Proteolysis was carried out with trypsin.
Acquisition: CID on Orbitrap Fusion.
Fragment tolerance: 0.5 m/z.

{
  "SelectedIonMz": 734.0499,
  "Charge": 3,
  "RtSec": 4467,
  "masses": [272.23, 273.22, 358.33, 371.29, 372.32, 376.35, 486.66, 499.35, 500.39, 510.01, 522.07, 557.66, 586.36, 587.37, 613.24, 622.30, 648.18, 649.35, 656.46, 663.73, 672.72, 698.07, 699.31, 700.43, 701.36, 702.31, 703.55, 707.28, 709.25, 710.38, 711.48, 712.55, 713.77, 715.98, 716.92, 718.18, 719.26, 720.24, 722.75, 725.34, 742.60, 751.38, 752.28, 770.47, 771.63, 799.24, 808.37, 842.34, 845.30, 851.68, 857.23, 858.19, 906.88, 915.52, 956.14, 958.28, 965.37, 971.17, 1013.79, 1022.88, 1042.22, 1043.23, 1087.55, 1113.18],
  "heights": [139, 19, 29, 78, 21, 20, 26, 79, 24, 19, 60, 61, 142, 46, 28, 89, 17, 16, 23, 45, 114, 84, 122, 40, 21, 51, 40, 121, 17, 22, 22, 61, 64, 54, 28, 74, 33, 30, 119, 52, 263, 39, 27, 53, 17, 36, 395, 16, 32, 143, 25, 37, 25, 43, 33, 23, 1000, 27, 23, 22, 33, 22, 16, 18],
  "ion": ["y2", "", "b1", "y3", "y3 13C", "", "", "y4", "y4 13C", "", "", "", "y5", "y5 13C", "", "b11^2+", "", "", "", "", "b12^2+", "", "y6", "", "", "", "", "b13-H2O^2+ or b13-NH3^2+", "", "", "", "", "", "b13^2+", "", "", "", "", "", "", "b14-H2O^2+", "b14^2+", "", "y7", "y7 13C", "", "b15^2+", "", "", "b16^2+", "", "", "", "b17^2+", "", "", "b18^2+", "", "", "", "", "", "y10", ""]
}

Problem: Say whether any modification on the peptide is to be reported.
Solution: Yes, as follows: a TMT 6/10/11-plex tag on the N-terminus.

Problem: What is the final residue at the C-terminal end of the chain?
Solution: Arginine, i.e. R.

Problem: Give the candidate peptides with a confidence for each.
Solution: (+229.16)-QPSGDSGLAAETSAISQVPR
Probability correct: 0.99

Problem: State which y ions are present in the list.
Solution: y2, y3, y4, y5, y6, y7 and y10.

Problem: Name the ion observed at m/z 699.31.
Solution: You are looking at y6 at m/z 699.31, which corresponds to the last 6 residues (ISQVPR), charge 1+.

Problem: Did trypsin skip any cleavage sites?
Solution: No missed cleavages.